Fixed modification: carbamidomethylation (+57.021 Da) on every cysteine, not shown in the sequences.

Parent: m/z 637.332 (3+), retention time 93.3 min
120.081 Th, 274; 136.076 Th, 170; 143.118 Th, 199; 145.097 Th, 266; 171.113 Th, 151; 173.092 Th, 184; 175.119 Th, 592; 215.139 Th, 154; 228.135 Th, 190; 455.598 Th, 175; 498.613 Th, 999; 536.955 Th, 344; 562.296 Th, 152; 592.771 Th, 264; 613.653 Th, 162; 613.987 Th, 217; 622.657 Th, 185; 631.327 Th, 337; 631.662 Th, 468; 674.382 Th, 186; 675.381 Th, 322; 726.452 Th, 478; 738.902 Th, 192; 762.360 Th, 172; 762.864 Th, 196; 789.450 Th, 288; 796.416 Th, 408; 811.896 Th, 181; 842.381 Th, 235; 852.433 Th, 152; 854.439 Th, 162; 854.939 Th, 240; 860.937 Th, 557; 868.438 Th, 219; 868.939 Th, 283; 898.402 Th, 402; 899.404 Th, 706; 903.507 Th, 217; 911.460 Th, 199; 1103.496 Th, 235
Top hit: ATEDEYYRRPLQ(+0.98)VLR (90%)
Calculated mass: 1908.9694 Da
Bonds covered: 7 of 14
From protein: Cystatin-S (CST4, P01036)
Location: 58-72
Protein's organism: Homo sapiens
Observed mass: 1908.974 Da
Interpreted peaks: imm. Y at 136.076; a2 at 145.097; b2 at 173.092; y1 at 175.119; y12 3+ at 536.955; b9 2+ at 592.771; y14 3+ at 613.653; y14 3+ isotope at 613.987; parent-H2O 3+ at 631.327; parent-NH3 3+ at 631.662; y10-NH3 2+ at 674.382; y6 at 726.452; y11-NH3 2+ at 738.902; b12 2+ at 762.360; b12 2+ isotope at 762.864; y12-NH3 2+ at 796.416; b13 2+ at 811.896; y13-NH3 2+ at 860.937; b14 2+ at 868.438; b14 2+ isotope at 868.939; y14-NH3 2+ at 911.460

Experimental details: Sample source (organism): Homo sapiens. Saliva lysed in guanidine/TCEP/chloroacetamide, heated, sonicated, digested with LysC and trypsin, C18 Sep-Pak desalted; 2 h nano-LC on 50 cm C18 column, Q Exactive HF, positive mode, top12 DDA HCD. Sample conditions: material: stimulated saliva; extract: LysC and trypsin digest; method: nano-LC C18 reversed phase, Q Exactive HF, top12 DDA HCD. Protein cleavage by trypsin. Fragmentation method: HCD.